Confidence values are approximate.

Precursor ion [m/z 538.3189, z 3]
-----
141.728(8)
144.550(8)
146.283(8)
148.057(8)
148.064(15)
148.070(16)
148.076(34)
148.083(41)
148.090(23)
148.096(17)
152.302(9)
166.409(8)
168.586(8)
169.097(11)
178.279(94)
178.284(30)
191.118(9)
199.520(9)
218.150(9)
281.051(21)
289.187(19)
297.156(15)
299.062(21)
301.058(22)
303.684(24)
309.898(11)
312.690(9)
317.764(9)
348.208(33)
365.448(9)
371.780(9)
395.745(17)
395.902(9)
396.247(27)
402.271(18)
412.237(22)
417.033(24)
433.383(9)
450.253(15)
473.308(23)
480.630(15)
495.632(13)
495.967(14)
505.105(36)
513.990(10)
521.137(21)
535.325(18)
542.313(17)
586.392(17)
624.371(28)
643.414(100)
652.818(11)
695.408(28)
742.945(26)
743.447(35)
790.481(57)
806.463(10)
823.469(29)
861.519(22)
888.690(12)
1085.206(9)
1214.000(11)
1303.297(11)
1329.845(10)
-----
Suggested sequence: GAPAIGITAAFGLALAAK (almost certain)
PTMs: none | Calculated monoisotopic mass: 1611.9348 Da | Bonds covered: 10 of 17 | Organism: Bacillus subtilis | Precursor neutral mass: 1611.935 Da
Fragment annotation:
m/z 218.150: y2
m/z 289.187: y3
m/z 297.156: b4
m/z 395.745: y8^2+
m/z 402.271: y4
m/z 473.308: y5
m/z 495.632: y16^3+
m/z 495.967: y16^3+ isotope
m/z 586.392: y6
m/z 643.414: y7
m/z 742.945: y16^2+
m/z 743.447: y16^2+ isotope
m/z 790.481: y8
m/z 823.469: b10
m/z 861.519: y9

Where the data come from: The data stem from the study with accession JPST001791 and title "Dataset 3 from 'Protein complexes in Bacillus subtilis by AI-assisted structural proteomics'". Taxon: Bacillus subtilis subsp. subtilis str. 168. Sample details: strain: 168; material: cells, soluble proteome; treatment: in-cell crosslinking with DSSO; extract: crosslinked peptides enriched by cation exchange and size exclusion chromatography. Protease for the digest: trypsin. Acquired on Orbitrap Fusion Lumos.